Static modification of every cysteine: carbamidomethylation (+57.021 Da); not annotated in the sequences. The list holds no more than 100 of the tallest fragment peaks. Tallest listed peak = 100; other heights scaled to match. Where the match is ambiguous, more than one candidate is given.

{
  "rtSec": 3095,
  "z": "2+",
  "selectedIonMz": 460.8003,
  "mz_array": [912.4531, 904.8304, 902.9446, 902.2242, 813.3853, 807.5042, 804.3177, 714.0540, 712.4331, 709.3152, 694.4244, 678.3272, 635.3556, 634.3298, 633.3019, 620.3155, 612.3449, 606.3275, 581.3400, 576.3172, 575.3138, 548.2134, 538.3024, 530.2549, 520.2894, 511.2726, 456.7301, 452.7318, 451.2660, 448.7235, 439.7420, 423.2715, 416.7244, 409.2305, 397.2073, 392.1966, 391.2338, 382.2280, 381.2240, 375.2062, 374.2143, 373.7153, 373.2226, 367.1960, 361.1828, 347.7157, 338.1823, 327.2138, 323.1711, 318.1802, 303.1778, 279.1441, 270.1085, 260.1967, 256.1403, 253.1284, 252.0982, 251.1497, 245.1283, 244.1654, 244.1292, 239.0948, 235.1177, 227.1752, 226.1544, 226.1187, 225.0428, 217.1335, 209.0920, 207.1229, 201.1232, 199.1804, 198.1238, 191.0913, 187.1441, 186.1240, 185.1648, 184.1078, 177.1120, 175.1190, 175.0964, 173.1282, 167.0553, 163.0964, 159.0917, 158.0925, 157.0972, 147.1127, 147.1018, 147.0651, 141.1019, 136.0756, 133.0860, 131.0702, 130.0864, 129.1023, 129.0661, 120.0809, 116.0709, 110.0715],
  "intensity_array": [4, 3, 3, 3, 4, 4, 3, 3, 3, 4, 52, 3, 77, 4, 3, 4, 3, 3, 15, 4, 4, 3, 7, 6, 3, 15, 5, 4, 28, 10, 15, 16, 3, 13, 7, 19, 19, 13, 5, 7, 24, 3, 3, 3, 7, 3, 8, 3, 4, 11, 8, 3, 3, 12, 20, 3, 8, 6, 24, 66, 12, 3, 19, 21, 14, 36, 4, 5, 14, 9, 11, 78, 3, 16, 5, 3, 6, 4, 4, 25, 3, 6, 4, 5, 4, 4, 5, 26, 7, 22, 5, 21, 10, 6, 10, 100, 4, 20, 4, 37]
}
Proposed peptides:
- LILSLHPK (confidence 98%)
Modified residues: none | Formula: C44H77N11O10 | Error: +0.6 ppm | Backbone bonds with an ion: 6 of 7 | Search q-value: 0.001 | Organism: Phaffia rhodozyma | Neutral mass: 919.586 Da
Peaks accounted for: 147.1127 = y1 | 244.1654 = y2 | 381.2240 = y3 | 581.3400 = y5 | 694.4244 = y6 | 347.7157 = y6^2+ | 807.5042 = y7 | 227.1752 = b2 | 129.1023 = y1-H2O | 130.0864 = y1-NH3 | 226.1544 = y2-H2O | 199.1804 = a2 | 338.1823 = int(SLH) | 451.2660 = int(LSLH) | 110.0715 = immonium H

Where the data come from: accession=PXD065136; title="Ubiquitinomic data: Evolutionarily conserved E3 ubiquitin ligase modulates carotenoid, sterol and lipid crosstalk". Origin (species): Phaffia rhodozyma. Sample details: strain: CBS 6938; genotype: wild type; material: cells; time: 12 h culture; extract: K-ε-GG ubiquitin remnant peptide enrichment. The proteins were cleaved with trypsin. Acquisition details: instrument Q Exactive HF-X, fragmentation HCD.